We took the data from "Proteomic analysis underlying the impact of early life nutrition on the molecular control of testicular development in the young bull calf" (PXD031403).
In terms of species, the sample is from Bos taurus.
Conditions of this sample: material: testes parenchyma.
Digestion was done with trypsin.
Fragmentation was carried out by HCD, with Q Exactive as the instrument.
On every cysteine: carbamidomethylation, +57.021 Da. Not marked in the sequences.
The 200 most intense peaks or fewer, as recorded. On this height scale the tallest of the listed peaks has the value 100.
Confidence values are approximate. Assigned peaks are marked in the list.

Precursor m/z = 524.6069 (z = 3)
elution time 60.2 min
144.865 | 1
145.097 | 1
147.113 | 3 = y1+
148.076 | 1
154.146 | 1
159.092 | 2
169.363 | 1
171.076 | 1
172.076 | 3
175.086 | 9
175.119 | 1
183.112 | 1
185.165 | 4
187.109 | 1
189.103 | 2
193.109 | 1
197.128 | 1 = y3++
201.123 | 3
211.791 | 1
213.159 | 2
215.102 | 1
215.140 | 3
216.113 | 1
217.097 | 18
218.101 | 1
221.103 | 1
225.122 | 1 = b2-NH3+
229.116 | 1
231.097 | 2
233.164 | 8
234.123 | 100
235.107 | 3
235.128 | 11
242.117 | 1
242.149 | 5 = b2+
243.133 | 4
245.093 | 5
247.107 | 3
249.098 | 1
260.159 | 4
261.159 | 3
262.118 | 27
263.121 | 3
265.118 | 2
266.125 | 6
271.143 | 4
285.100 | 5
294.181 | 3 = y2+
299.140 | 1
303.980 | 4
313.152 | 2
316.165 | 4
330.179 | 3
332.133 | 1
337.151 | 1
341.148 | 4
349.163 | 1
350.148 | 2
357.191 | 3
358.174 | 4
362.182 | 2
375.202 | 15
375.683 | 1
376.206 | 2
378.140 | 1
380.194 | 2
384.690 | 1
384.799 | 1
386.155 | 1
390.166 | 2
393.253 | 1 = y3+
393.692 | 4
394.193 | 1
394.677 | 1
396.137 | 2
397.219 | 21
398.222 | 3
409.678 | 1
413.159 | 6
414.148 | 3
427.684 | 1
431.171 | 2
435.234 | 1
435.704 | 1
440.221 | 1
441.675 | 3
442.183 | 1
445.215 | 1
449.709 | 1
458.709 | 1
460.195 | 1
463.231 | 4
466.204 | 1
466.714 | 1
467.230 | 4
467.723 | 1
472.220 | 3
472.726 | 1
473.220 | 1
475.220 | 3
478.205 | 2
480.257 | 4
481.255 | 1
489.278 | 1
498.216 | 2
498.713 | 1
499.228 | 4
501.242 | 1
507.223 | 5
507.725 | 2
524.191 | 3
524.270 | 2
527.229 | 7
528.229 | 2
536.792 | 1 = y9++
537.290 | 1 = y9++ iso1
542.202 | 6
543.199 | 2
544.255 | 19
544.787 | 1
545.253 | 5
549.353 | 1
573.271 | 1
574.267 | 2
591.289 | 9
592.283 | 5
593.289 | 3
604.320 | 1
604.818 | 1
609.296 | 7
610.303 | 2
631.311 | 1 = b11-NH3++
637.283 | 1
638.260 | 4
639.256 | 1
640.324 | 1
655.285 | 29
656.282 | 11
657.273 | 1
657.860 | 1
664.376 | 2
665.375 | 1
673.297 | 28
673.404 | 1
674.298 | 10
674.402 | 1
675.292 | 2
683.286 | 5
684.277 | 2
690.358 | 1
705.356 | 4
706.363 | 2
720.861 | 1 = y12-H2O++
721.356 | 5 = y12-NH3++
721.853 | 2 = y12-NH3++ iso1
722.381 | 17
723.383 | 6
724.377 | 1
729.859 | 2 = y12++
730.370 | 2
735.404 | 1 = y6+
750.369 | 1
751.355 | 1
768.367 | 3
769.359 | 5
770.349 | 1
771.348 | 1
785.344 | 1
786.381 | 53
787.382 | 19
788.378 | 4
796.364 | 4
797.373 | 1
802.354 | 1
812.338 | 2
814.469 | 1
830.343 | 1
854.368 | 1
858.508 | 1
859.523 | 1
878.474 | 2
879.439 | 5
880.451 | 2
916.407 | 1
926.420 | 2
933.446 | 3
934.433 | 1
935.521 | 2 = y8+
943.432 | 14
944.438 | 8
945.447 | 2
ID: LQEEHSLQDVVFK (90%)
Formula: C70H110N18O23 | Mass error: -0.2 ppm | Bonds covered: 8 of 12 | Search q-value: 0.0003 | Protein's organism: Bos taurus | Residues the ladder does not order: S6-L7, Q8-V10
Probable second peptide in the scan: NFLEM(ox)HQL (2+, m/z 524.25): 260.159 y2+ | 262.118 b2+ | 375.202 b3+ | 397.219 y3+ | 544.255 y4+ | 673.297 y5+ | 786.381 y6+ | 933.446 y7+